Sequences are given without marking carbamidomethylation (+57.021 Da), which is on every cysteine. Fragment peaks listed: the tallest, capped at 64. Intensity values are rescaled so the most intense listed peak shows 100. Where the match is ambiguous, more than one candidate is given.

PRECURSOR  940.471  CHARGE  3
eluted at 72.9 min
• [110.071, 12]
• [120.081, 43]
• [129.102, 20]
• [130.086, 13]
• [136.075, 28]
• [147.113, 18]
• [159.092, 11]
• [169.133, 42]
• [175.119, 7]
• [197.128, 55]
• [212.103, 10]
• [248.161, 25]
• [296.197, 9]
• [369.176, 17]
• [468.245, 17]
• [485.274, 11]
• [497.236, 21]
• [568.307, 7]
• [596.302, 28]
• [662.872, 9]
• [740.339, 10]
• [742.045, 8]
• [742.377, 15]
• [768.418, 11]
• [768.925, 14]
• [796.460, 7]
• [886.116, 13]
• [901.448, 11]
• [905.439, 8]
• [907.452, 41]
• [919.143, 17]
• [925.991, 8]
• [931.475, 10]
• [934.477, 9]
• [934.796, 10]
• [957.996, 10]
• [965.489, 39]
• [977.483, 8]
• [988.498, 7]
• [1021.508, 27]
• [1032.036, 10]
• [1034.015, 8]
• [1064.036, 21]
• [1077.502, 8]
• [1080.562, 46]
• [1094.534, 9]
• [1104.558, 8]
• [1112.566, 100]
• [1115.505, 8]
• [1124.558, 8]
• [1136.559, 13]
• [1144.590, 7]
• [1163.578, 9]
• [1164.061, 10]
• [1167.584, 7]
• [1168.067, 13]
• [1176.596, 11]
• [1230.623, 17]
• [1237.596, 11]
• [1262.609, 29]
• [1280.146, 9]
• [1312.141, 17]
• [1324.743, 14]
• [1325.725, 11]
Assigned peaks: 147.11 [y1]; 248.16 [y2]; 901.45 [y14^2]; 958.00 [y15^2]; 1064.04 [y17^2]; 1112.57 [y18^2]; 1176.60 [y19^2]; 1262.61 [y21^2]; 1312.14 [y22^2]; 907.45 [y23^3]; 197.13 [b2]; 296.20 [b3]; 468.25 [b5]; 596.30 [b6]; 905.44 [b9]; 977.48 [b17^2]; 1034.02 [b18^2]; 1163.58 [b20^2]; 129.10 [y1-H2O]; 130.09 [y1-NH3]; 925.99 [y15-CH4SO^2]; 1032.04 [y17-CH4SO^2]; 1080.56 [y18-CH4SO^2]; 1144.59 [y19-CH4SO^2]; 1167.58 [y19-H2O^2]; 1168.07 [y19-NH3^2]; 1230.62 [y21-CH4SO^2]; 1280.15 [y22-CH4SO^2]; 169.13 [a2]; 568.31 [a6]; 919.14 [prec-CH4SO^3]; 934.48 [prec-H2O^3]; 934.80 [prec-NH3^3]; 369.18 [internal-PVGD]; 497.24 [internal-PVGDQ]; 120.08 [imm F]
Proposed sequence: VPVGDQPPDIEFQIRDM[Oxidation]LMQFVTK (leaning, 70%); alternatively VPVGDQPPDIEFQIRDMLM[Oxidation]QFVTK (doubtful, 30%)
The doubt is over which residue is modified.
Precursor neutral mass: 2818.391 Da

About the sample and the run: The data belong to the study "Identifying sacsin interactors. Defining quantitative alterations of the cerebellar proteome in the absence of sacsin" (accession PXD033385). The study's record names Homo sapiens and Mus musculus. Experimental condition: strain: C57BL/6; material: cerebellum; genotype: wild type; extract: whole tissue lysate (8 M urea); method: Orbitrap Exploris 480. Cleavage enzyme: trypsin. The peptide ions were fragmented by HCD.